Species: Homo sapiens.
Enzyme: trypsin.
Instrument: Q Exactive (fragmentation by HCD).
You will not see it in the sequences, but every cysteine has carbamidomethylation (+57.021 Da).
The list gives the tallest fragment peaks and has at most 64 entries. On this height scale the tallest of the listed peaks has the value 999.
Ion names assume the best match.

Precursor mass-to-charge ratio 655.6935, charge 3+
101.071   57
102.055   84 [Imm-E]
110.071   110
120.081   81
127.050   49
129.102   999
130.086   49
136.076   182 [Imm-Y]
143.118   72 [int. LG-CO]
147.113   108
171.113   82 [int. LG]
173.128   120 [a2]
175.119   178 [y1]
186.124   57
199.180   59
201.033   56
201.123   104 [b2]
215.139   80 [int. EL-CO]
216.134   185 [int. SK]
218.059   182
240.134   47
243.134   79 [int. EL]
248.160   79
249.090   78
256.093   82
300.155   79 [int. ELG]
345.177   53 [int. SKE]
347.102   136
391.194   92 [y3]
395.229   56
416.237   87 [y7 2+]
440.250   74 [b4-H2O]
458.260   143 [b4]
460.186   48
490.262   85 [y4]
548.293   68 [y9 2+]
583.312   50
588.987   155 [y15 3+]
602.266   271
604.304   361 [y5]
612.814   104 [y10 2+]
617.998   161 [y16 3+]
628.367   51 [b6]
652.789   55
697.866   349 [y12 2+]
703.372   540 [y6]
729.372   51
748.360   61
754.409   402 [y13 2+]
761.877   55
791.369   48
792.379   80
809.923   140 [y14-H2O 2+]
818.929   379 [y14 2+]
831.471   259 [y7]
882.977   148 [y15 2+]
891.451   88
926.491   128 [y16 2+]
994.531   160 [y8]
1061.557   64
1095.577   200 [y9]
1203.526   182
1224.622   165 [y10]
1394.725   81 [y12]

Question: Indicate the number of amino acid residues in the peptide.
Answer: Length: 17 residues.

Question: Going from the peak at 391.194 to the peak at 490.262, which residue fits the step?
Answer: The observed gap, 99.068, agrees with the residue mass of valine (V), 99.068.

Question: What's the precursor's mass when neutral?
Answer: From (m/z − 1.00728) × 3 we get 1964.059 Da.

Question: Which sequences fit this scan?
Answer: LSKELGIETYKVNVSER, near certain, 99%